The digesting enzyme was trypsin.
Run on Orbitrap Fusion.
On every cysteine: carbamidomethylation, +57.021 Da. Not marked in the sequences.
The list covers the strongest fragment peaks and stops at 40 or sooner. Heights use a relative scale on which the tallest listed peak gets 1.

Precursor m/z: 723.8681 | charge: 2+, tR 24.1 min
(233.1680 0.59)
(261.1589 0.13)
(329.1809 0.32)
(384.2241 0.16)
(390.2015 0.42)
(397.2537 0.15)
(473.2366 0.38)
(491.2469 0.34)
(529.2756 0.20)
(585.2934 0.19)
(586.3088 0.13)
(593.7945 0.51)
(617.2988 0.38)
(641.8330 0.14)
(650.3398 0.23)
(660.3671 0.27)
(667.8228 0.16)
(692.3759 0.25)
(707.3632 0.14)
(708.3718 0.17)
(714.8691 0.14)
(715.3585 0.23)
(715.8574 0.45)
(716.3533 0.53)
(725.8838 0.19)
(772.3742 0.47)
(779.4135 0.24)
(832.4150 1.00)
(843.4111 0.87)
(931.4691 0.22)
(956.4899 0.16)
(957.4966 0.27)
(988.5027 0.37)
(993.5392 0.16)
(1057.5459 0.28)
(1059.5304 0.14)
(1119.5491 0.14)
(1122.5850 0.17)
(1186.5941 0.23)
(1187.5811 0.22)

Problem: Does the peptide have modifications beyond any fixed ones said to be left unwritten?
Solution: Yes, the peptide is modified: oxidation on M9.

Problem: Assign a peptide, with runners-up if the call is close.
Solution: FIETLANNM[Oxidation]HKL
Certainty: good

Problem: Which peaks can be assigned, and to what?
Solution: 233.1680 [a2], 261.1589 [b2], 390.2015 [b3], 397.2537 [y3], 473.2366 [b4-H2O], 491.2469 [b4], 529.2756 [y9++], 593.7945 [y10++], 641.8330 [y11-NH3++], 650.3398 [y11++], 708.3718 [y6-CH4SO], 714.8691 [prec-H2O++], 715.3585 [prec-NH3++], 772.3742 [y6], 779.4135 [y7-CH4SO], 843.4111 [y7], 956.4899 [y8], 993.5392 [y9-CH4SO], 1057.5459 [y9], 1122.5850 [y10-CH4SO], 1186.5941 [y10]